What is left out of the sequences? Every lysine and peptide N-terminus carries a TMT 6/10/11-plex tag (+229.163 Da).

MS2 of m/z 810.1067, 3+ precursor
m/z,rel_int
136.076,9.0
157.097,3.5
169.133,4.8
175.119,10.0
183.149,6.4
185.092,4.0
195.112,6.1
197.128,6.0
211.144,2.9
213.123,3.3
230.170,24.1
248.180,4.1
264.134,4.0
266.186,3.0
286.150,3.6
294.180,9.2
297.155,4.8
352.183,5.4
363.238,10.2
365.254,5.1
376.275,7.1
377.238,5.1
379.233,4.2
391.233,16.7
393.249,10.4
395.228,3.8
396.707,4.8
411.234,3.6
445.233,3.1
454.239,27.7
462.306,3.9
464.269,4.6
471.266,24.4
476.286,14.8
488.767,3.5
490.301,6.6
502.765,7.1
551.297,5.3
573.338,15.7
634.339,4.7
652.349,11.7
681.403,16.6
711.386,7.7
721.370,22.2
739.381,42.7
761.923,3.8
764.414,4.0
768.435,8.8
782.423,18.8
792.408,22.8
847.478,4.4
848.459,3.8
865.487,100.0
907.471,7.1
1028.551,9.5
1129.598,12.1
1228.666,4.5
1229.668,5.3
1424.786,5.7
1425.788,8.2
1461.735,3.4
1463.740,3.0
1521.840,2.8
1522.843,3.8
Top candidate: FSSTSAPPPVVTYPSPIPAQR
Posterior probability: 99%
Modifications: only the fixed ones
Elemental formula: C109[13C]4H175N26[15N]O32
Monoisotopic mass: 2427.3001 Da
Error: -0.8 ppm
Share of listed intensity explained: 79%
Cleavages seen: 15 of 20
Measured neutral mass: 2427.298 Da
Stretches of unproven order: A6-P7, P9-V10, P16-I17, P18-Q20
Peak labels:
- y8, 865.49
- b5, 739.38
- y4-NH3, 454.24
- y4, 471.27
- intact tag, 230.17
- b6-H2O, 792.41
- b5-H2O, 721.37
- int(PPPV), 391.23
- y6, 681.40
- y10, 1129.60
- b4, 652.35
- int(PPVV), 393.25
- y1, 175.12
- y9, 1028.55
- int(PPV), 294.18
- imm. Y, 136.08
- y7, 768.44
- y13 isotope, 1425.79
- a5, 711.39
- b7, 907.47
- int(PPPVV), 490.30
- int(PI-CO), 183.15
- int(PP), 195.11
- int(PV), 197.13
- y13, 1424.79
- y11 isotope, 1229.67
- b3, 551.30
- b1, 377.24
- int(PAQ), 297.16
- int(PV-CO), 169.13
- b4-H2O, 634.34
- b2, 464.27
- y11, 1228.67
- y8-H2O, 847.48
- int(PIPA), 379.23
- int(PS), 185.09
- y14 isotope, 1522.84
- y8-NH3, 848.46
- int(PSPI), 395.23
- y2-NH3, 286.15
- int(PS-CO), 157.10
- int(PI), 211.14
- y14, 1521.84

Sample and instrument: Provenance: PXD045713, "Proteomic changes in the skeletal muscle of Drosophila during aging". The sample was taken from Drosophila melanogaster. Sample details: run type: fraction series; strain: w1118; material: thorax (skeletal muscle), male; mixed conditions: age 1 week and 8 weeks; fraction: 1. The enzyme used for digestion was trypsin. How were the spectra acquired? On Orbitrap Fusion, using HCD.